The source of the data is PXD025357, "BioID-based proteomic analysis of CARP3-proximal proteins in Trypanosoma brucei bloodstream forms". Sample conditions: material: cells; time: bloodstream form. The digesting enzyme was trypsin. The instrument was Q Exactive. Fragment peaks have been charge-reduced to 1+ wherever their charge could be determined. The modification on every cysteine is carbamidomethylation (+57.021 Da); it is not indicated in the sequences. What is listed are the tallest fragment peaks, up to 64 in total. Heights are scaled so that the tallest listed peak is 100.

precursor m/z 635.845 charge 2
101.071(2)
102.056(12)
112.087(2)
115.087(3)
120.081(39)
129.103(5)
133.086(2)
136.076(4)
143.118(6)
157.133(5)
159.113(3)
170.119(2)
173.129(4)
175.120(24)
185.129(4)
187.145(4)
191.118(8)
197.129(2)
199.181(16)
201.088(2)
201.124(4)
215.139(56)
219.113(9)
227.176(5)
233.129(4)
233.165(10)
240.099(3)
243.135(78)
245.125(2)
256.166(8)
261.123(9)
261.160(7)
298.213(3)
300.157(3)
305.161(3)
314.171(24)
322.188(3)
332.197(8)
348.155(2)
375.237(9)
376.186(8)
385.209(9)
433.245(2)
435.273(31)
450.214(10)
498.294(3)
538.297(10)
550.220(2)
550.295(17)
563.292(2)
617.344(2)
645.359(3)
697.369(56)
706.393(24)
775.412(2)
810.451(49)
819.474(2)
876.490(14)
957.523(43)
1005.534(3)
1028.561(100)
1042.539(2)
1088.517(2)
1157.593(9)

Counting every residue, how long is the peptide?
Residues: 10.

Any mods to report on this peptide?
No reportable modification.

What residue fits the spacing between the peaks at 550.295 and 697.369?
The gap comes to 147.074. The residue that fits is phenylalanine (F), residue mass 147.068.

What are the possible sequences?
LEAFLFDLFR
Match confidence: near certain, 99%

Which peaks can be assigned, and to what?
- 102.06: Imm-E
- 112.09: Imm-R-NH3
- 120.08: Imm-F
- 175.12: y1
- 191.12: int(AF-CO)
- 201.09: int(EA)
- 215.14: a2
- 219.11: int(AF)
- 233.17: int(FL-CO)
- 243.14: b2
- 261.16: int(FL)
- 305.16: y2-NH3
- 314.17: b3
- 322.19: y2
- 332.20: int(AFL)
- 348.16: int(EAF)
- 376.19: int(LFD)
- 435.27: y3
- 550.30: y4
- 697.37: y5
- 810.45: y6
- 957.52: y7
- 1028.56: y8
- 1157.59: y9

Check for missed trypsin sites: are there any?
Zero.

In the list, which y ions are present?
y1, y2, y3, y4, y5, y6, y7, y8 and y9.